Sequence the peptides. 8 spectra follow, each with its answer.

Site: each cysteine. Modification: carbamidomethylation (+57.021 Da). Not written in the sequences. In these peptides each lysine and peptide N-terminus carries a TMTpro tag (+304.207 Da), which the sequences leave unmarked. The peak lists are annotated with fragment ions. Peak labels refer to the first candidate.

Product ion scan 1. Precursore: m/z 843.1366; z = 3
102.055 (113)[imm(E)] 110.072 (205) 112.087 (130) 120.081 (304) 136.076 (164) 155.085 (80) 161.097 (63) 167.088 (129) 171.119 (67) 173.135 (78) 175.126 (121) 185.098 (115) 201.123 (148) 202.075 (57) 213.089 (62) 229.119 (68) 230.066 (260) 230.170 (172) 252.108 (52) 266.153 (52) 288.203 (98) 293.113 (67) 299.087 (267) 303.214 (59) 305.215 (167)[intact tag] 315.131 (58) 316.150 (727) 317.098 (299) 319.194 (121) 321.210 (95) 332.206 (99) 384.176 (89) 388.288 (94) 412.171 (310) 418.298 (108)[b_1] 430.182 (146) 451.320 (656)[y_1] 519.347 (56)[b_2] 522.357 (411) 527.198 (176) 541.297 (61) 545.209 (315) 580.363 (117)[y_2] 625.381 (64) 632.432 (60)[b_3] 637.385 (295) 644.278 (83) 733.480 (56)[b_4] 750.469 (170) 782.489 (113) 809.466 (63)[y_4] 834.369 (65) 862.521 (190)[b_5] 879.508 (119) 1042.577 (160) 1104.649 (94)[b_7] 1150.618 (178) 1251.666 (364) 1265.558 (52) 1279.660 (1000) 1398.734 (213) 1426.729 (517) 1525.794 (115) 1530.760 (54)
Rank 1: ITLTEIEPSVETTTQEK (0.90)

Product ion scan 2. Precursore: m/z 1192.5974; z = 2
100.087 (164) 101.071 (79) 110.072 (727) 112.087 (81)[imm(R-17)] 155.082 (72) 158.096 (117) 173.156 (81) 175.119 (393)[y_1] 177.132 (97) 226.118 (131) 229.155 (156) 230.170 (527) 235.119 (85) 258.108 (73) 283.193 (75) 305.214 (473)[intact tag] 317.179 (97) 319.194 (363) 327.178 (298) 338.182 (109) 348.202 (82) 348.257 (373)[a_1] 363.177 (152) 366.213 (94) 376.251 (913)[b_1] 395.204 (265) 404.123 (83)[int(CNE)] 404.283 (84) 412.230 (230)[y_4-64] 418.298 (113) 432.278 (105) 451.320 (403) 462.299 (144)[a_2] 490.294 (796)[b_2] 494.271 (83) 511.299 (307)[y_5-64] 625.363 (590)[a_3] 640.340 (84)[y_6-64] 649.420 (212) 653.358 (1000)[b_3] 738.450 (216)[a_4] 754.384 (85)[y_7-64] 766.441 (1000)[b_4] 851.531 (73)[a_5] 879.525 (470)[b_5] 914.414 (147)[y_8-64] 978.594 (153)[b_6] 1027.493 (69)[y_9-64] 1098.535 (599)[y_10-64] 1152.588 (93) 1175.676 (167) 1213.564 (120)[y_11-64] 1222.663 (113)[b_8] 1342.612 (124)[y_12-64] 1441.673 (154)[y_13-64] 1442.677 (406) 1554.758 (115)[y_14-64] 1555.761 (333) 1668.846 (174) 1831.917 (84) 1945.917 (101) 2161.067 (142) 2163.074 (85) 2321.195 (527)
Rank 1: ANYLIVEDAICNEVGPM(ox)R (0.90)

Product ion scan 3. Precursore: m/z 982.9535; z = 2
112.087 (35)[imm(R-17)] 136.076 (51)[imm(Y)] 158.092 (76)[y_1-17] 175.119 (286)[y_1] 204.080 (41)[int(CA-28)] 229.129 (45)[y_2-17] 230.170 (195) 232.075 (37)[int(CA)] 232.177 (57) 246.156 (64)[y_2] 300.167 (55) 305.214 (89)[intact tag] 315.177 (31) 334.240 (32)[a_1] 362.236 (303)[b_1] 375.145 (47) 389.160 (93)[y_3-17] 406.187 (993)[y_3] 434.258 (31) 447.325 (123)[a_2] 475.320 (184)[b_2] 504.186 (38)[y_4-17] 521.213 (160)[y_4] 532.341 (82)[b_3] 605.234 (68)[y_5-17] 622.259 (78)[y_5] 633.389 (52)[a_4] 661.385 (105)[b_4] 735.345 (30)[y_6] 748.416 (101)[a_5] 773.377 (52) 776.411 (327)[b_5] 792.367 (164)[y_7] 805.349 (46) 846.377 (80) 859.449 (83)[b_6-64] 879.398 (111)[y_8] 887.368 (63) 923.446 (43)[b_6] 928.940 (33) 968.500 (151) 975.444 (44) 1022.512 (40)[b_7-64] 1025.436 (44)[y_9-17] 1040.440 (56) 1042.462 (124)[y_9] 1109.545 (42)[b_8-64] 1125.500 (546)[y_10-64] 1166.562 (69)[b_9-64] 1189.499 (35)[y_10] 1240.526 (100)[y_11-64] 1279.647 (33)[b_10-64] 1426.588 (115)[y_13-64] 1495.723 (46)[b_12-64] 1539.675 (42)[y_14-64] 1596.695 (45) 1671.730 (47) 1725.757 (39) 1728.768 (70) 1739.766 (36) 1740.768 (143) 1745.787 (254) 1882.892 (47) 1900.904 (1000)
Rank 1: GLGEDM(ox)YSGITDCAR (0.99)

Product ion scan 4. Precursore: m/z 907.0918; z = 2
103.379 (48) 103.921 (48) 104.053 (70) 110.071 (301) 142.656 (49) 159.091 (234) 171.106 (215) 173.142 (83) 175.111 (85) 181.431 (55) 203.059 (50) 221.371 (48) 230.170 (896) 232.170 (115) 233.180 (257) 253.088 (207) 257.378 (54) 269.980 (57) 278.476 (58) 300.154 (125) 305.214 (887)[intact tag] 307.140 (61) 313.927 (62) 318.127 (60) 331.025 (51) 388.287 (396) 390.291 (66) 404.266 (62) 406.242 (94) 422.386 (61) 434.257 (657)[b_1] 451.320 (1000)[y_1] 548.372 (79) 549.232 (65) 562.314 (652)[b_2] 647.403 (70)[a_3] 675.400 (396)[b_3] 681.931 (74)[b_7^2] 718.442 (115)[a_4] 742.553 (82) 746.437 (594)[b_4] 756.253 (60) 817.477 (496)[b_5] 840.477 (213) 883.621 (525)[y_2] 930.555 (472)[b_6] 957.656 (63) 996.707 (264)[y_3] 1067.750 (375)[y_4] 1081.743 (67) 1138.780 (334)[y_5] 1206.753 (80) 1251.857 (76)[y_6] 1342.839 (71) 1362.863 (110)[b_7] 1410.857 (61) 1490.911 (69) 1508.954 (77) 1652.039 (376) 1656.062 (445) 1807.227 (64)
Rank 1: EQLAALKK (0.99)

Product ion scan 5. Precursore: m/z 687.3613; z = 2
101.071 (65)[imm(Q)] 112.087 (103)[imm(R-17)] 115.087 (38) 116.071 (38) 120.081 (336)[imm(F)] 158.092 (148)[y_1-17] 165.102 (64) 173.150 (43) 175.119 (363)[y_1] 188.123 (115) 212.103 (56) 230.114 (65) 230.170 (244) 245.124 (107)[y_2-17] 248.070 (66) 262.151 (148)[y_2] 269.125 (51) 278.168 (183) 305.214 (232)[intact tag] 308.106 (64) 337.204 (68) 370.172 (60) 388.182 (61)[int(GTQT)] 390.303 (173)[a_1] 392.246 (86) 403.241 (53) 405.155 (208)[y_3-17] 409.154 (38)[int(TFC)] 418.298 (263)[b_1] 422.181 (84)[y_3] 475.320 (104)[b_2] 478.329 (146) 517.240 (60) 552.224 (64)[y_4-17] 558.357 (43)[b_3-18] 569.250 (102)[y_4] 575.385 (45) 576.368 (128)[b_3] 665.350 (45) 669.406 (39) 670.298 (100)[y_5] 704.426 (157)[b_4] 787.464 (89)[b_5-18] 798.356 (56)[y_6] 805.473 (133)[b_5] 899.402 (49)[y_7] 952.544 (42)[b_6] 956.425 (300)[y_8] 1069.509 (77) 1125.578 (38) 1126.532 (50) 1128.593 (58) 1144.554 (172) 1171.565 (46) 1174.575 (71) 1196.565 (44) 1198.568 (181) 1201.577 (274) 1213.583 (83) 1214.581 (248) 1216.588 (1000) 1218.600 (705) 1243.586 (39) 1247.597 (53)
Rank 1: LGTQTFCSR (0.99)

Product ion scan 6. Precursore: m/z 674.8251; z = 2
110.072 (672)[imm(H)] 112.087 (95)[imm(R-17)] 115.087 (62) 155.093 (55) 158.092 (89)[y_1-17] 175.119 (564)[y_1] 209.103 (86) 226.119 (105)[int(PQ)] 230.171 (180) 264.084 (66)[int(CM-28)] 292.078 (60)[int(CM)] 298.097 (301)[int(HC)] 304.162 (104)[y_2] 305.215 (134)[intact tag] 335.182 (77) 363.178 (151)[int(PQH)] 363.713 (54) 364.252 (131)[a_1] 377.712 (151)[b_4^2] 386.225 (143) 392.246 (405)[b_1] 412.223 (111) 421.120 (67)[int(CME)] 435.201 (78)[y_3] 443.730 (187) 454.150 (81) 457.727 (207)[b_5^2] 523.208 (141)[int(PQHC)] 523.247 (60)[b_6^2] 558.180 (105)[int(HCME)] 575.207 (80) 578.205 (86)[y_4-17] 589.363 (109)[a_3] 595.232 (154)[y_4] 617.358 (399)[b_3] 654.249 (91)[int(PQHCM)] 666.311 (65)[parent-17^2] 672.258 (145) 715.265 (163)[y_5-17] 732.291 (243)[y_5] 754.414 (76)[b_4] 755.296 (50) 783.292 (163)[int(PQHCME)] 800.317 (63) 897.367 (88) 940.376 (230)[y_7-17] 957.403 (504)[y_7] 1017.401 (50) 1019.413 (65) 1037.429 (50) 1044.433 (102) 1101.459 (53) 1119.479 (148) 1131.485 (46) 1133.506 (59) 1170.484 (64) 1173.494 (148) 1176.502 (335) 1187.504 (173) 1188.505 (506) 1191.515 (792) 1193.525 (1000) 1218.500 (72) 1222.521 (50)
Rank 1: SPQHCMER (0.99)

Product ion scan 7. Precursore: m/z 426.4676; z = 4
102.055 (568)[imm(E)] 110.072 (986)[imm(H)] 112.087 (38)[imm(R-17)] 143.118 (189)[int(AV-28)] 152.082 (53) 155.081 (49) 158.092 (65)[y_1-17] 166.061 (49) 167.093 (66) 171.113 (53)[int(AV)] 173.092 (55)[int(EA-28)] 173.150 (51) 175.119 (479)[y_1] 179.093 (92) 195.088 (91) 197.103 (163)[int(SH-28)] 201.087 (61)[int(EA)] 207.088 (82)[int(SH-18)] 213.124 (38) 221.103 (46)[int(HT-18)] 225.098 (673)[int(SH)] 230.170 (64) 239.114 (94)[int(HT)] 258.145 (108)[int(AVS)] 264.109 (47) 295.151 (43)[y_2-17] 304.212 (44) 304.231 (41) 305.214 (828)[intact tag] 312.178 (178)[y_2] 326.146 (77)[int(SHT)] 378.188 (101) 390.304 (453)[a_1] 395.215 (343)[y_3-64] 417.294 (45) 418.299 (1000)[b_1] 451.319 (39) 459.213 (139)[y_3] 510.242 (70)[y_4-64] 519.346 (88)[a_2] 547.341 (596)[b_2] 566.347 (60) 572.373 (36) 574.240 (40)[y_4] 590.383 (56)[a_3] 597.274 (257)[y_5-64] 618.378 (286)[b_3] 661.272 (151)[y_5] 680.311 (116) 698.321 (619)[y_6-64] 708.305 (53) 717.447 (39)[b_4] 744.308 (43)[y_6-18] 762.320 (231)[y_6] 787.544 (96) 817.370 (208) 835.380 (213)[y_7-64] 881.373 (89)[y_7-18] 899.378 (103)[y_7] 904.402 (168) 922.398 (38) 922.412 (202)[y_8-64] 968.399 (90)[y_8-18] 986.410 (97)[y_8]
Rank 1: LEAVSHTSDM(ox)HR (0.99)

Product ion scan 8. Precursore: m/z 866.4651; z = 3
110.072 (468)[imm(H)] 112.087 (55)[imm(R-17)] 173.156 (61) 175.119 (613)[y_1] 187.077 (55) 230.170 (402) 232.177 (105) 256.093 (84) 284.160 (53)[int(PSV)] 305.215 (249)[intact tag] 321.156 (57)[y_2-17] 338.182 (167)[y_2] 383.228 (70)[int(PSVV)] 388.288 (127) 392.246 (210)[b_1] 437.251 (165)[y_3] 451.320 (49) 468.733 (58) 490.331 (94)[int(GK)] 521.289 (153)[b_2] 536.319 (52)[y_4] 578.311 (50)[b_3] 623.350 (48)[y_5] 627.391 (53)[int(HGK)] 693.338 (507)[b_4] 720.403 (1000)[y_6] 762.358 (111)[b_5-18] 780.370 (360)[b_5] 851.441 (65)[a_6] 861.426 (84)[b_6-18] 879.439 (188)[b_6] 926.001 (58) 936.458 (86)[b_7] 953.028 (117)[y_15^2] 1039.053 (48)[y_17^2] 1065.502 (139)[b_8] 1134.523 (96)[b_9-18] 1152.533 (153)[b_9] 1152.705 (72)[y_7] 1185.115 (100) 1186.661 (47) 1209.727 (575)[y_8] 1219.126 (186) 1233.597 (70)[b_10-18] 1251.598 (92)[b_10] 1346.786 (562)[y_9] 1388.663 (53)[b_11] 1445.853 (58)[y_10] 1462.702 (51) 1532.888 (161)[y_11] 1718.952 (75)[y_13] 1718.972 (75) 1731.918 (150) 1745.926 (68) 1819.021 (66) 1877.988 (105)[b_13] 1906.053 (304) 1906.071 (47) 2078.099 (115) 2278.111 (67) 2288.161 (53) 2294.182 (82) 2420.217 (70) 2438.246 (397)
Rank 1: SEGDSVGESVHGKPSVVYR (0.99)

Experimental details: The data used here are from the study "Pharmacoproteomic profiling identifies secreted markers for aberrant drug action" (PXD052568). Taxon: Homo sapiens. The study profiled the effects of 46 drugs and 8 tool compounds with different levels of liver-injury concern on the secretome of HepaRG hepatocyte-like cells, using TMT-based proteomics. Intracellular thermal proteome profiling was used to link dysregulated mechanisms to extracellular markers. Secretome or cell samples prepared by SP3 with trypsin/LysC digestion, TMT or TMTpro labelling, and high-pH reversed-phase fractionation. Nano-LC C18 (50 cm) separation, data-dependent HCD on Q Exactive or Orbitrap Fusion Lumos. Peptides were generated by digestion with trypsin.